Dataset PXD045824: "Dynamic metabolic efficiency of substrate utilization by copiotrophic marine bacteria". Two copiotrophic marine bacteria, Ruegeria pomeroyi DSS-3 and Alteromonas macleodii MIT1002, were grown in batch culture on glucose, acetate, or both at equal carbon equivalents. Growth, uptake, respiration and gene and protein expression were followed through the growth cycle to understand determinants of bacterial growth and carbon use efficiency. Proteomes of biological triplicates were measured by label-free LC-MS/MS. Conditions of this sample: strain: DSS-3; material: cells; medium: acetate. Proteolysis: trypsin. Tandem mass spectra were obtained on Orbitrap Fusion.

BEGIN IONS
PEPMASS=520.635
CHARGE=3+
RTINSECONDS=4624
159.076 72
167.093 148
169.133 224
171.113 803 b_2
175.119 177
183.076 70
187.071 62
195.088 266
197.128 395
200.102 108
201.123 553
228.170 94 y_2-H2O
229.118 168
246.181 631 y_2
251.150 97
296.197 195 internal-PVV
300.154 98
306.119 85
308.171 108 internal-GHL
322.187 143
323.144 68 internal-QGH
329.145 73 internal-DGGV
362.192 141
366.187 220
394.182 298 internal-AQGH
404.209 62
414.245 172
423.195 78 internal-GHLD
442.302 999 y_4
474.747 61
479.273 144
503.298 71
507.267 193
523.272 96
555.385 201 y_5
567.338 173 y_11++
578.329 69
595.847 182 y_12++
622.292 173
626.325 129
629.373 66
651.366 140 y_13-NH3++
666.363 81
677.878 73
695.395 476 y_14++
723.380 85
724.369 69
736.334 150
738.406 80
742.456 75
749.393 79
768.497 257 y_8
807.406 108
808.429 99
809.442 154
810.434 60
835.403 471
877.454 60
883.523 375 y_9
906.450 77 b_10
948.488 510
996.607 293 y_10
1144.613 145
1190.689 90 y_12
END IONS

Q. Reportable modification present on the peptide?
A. No, nothing to report.

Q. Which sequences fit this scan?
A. AVAQGHLDGGVLPVVK
Assignment confidence: 99%

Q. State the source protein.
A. beta-N-acetylhexosaminidase (SPO2502, Q5LQI8, Ruegeria pomeroyi), residues 152 to 167.

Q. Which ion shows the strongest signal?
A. m/z 442.302 is identified as y_4, representing the last 4 residues (PVVK), charge 1+.